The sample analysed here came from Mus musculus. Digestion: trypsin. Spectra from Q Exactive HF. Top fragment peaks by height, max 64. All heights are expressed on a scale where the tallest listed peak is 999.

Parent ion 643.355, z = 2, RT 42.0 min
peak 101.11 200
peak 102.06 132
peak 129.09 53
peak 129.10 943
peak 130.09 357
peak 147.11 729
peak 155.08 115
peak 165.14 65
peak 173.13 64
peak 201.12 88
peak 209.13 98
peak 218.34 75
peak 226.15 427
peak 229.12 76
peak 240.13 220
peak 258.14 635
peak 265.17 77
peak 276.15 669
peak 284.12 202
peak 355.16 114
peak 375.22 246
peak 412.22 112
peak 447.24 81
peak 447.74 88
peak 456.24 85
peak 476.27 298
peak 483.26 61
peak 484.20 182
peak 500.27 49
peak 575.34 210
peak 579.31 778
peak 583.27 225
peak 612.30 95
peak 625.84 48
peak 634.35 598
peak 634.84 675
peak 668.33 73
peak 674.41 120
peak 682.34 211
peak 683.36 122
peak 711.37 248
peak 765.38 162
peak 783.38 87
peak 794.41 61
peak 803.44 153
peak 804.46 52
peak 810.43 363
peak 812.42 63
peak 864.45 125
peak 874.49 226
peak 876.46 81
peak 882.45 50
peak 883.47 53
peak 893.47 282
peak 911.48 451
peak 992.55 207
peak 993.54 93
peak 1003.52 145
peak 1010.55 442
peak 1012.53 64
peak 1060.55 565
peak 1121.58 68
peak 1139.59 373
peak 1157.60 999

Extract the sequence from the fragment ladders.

Precursor m/z = 643.355, charge = 2+, neutral mass = 1284.695 Da.

The y series is read from the C-terminus and starts from water plus a proton (19.018):
y1 147.11: +128.09 = K
y2 276.15: +129.04 = E
y3 375.22: +99.07 = V
y4 476.27: +101.05 = T
y5 575.34: +99.07 = V
y6 674.41: +99.07 = V
y7 803.44: +129.03 = E
y8 874.49: +71.05 = A
y9 1003.52: +129.03 = E
y10 1060.55: +57.03 = G
y11 1157.60: +97.05 = P
Interval from the last y ion to the full peptide (MH+): 128.10 = K

b series | from N-terminus | start H+ (1.007):
b2 226.15: +225.14 = perhaps K + P (order unknown)
b 412.22: +186.07 = perhaps W, or A + D, or E + G (order unknown)
b 483.26: +71.04 = A
b 612.30: +129.04 = E
b 711.37: +99.07 = V
b 810.43: +99.06 = V
b 911.48: +101.05 = T
b 1010.55: +99.07 = V
b 1139.59: +129.04 = E
What remains between the final b ion and the whole peptide (MH+, less water)? 128.10 = K

The peptide assignment is KPGEAEVVTVEK, for which the calculated mass is 1284.693 Da.

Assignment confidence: almost certain, 99%
Annotated peaks: 101.11 [a1]; 102.06 [E immonium]; 129.10 [y1-18]; 130.09 [y1-17]; 147.11 [y1]; 155.08 [PG internal]; 173.13 [VT-28 internal]; 201.12 [VT internal]; 209.13 [b2-17]; 226.15 [b2]; 229.12 [EV internal]; 258.14 [y2-18]; 265.17 [b3-18]; 276.15 [y2]; 284.12 [PGE internal]; 355.16 [PGEA internal]; 375.22 [y3]; 412.22 [b4]; 447.24 [b9-18^2]; 447.74 [b9-18^2 13C]; 456.24 [b9^2]; 476.27 [y4]; 483.26 [b5]; 484.20 [PGEAE internal]; 575.34 [y5]; 579.31 [y11^2]; 583.27 [PGEAEV internal]; 612.30 [b6]; 634.35 [precursor-18^2]; 634.84 [precursor-17^2]; 674.41 [y6]; 711.37 [b7]; 803.44 [y7]; 804.46 [y7 13C]; 810.43 [b8]; 874.49 [y8]; 893.47 [b9-18]; 911.48 [b9]; 992.55 [b10-18]; 993.54 [b10-17]; 1003.52 [y9]; 1010.55 [b10]; 1060.55 [y10]; 1121.58 [b11-18]; 1139.59 [b11]; 1157.60 [y11]